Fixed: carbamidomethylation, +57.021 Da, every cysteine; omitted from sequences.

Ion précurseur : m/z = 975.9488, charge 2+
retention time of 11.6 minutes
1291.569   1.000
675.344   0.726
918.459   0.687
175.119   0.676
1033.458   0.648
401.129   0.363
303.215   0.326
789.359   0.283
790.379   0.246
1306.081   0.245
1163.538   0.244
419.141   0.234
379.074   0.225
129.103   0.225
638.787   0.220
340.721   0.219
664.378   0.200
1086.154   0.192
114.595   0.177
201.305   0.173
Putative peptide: SDESIKEEDKDQDEKR
Estimated confidence: almost certain
Modified residues: none
Elemental formula: C77H127N23O36
Matched intensity: 65%
Bond coverage: 8 of 15
Source protein: DNA (cytosine-5)-methyltransferase 1 (DNMT1, P26358)
Residues: 189-204
Neutral mass: 1949.883 Da
Explained peaks: y1 (175.119); y2 (303.215); b4-H2O (401.129); b4 (419.141); b11²⁺ (638.787); y5 (675.344); b7 (789.359); y6 (790.379); y7 (918.459); y10 (1291.569)

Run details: The analysed material came from Homo sapiens. Recorded for this sample: strain: MCF7; material: cell line. Protease used: trypsin. Note that fragmentation was by HCD.